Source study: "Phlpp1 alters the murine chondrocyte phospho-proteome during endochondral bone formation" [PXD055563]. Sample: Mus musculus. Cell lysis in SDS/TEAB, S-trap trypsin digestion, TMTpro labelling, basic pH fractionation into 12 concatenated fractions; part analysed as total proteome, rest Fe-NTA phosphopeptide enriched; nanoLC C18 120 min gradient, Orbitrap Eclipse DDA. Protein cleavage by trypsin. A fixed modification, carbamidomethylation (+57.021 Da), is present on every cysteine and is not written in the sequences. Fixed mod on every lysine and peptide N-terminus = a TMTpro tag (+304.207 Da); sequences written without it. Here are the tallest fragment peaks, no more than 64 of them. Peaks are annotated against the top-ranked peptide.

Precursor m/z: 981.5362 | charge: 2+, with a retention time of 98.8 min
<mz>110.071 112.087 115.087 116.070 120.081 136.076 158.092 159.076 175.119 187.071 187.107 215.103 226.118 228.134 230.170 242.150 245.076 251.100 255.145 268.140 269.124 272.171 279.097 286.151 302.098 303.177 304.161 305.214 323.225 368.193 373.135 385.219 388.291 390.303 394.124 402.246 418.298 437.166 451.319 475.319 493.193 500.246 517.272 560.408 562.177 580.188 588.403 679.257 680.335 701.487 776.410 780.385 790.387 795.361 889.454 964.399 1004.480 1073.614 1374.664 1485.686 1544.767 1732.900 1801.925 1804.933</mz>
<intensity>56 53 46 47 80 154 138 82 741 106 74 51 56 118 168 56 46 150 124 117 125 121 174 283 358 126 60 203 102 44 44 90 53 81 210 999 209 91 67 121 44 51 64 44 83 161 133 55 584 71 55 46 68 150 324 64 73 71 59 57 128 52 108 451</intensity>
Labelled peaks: 175.119 is y1 +R, 272.171 is y2 +P, 790.387 is y7, 889.454 is y8 +V, 1004.480 is y9 +D, 1374.664 is y12 +IQE, 1544.767 is y14 +GL, 418.298 is b1 +L, 475.319 is b2 +G, 588.403 is b3 +L, 701.487 is b4 +I, 1073.614 is b7 +QED, 158.092 is y1-NH3, 255.145 is y2-NH3, 390.303 is a1, 560.408 is a3, 373.135 is int QED, 112.087 is Imm-R-NH3, 305.214 is tag ion
Likeliest peptide: LGLIQEDVASSCIPR [0.99]
Modifications: only the fixed ones
Chemical formula: C78[13C]7H145N21[15N]2O27S
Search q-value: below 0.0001
Source protein: Serine/arginine repetitive matrix protein 2 (Srrm2, Q8BTI8)
Protein positions: 1133-1147
Taxon: Mus musculus
Observed mass: 1961.058 Da